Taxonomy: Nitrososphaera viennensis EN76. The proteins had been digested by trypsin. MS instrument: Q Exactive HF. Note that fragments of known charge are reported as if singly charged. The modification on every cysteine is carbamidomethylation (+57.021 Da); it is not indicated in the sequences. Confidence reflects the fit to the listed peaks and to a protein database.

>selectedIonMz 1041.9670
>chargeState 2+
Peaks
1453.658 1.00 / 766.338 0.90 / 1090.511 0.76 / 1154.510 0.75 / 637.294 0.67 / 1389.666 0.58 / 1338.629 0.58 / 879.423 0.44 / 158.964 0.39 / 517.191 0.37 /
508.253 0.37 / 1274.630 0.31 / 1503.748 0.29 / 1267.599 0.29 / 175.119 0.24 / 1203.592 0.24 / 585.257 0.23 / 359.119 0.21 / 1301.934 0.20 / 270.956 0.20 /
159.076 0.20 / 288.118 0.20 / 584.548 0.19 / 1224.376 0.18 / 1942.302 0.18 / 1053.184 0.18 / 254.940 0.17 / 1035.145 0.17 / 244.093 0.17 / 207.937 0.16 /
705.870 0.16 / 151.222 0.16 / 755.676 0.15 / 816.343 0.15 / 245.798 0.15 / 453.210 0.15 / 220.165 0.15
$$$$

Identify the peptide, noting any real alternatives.
SAENDIDAIM[Oxidation]QLEEGFER
Certainty: 0.99
Other candidates: nothing close

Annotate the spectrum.
y12 1453.658 | y6 766.338 | y9-CH4SO 1090.511 | y9 1154.510 | y5 637.294 | y12-CH4SO 1389.666 | y11 1338.629 | y7 879.423 | b5 517.191 | y4 508.253 | y11-CH4SO 1274.630 | y10 1267.599 | y1 175.119 | int END 359.119 | b2 159.076 | b3 288.118 | int EN 244.093 | b8 816.343

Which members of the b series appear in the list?
b2, b3, b5 and b8.

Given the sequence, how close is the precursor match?
Compared with the calculated m/z (1041.9679), the error amounts to -0.8 ppm.

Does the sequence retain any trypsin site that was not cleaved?
It has none.

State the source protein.
Archaeal A1A0-type ATP synthase, subunit C (atpC, A0A060HTY0), residues 277 to 294.